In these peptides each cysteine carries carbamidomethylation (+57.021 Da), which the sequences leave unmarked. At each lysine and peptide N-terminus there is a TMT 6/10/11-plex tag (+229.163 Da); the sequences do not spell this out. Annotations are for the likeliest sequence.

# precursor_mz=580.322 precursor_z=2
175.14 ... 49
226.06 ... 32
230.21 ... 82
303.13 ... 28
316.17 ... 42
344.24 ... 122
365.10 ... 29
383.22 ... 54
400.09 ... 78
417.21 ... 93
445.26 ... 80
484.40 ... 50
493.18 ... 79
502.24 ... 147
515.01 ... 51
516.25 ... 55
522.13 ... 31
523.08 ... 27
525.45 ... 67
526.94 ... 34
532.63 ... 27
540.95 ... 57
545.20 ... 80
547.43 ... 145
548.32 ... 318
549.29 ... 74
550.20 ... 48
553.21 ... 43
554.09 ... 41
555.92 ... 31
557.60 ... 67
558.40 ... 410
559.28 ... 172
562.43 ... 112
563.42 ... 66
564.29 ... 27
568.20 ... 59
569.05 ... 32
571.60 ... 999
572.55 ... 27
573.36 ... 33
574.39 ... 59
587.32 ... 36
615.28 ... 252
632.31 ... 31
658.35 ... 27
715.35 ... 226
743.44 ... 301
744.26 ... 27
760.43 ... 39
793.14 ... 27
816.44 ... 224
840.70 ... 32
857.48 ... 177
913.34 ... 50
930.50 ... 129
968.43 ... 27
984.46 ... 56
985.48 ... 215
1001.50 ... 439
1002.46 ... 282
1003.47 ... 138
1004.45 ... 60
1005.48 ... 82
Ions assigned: [(175.14, "y1 +R"), (303.13, "y2 +Q"), (545.20, "y4 +QN"), (658.35, "y5 +L"), (715.35, "y6 +G"), (816.44, "y7 +T"), (344.24, "b1 +N"), (445.26, "b2 +T"), (502.24, "b3 +G"), (615.28, "b4 +L"), (743.44, "b5 +Q"), (857.48, "b6 +N"), (985.48, "b7 +Q"), (968.43, "b7-NH3"), (316.17, "a1"), (587.32, "a4"), (417.21, "y3 or a2"), (571.60, "precursor-H2O^2+"), (744.26, "b5 M+1")]
Top candidate: NTGLQNQR (confident, 99%)
Modifications: only the fixed ones
Elemental formula: C44[13C]4H83N16[15N]O16
Calculated mass: 1158.6308 Da
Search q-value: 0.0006
Protein match: Prolyl endopeptidase (Prep, O70196)
Species: Rattus norvegicus
Precursor neutral mass: 1158.629 Da
Specificity: one end was not made by the enzyme
Order not shown by the fragments: none

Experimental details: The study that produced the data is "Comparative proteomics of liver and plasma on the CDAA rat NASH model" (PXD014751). Sample: Rattus norvegicus. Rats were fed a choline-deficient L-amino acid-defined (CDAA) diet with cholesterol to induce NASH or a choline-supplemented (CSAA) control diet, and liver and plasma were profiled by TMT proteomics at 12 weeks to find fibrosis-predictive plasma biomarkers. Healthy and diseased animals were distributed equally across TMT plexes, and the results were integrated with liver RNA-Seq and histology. Sample details: strain: Han Wistar (RjHan:WI); time: 12 weeks on diet; diet: CDAA and CSAA animals mixed in one TMT plex. Cleavage enzyme: trypsin. Recorded with CID fragmentation (instrument: Orbitrap Fusion Lumos). Fragment masses are of low resolution, good to about 0.5 m/z.